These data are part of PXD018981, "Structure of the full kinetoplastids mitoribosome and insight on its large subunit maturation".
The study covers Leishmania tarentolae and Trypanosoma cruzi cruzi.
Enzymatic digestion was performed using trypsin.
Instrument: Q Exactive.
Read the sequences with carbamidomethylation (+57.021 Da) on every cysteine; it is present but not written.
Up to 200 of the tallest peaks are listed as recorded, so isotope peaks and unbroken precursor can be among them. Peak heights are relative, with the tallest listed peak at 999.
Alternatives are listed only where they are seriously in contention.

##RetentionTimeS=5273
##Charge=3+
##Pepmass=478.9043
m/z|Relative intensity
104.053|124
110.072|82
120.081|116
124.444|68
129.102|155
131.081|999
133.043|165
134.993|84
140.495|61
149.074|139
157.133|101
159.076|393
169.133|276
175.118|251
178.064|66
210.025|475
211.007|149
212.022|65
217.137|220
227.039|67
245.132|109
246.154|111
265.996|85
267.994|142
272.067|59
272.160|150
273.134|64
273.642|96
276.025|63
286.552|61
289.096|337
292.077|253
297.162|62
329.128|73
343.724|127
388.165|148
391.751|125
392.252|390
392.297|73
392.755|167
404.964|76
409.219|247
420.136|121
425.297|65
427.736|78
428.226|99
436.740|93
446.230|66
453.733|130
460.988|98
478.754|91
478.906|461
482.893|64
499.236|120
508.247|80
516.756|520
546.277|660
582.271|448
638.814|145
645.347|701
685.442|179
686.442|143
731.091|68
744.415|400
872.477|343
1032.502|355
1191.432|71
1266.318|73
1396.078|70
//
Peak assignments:
- 175.118: y1 +R
- 246.154: y2 +A
- 409.219: y3 +Y
- 546.277: y4 +H
- 273.642: y4^2+
- 645.347: y5 +V
- 744.415: y6 +V
- 872.477: y7 +Q
- 436.740: y7^2+
- 1032.502: y8 +C
- 516.756: y8^2+
- 582.271: y9^2+ +M
- 638.814: y10^2+ +L
- 159.076: b2 +SA
- 272.160: b3 +L
- 428.226: y7-NH3^2+
- 508.247: y8-NH3^2+
- 131.081: a2
- 478.906: prec^3+
- 217.137: LM-CO internal
- 245.132: LM internal
- 289.096: CQ internal
- 292.077: MC internal
- 388.165: CQV internal
- 420.136: MCQ internal
- 104.053: Imm-M
- 110.072: Imm-H
- 133.043: Imm-C(cam)
Candidates:
1) SALMCQVVHYAR | confident
Modifications: only the fixed ones
Theoretical neutral mass: 1433.6908 Da
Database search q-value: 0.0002
Residues the ladder does not order: S1-A2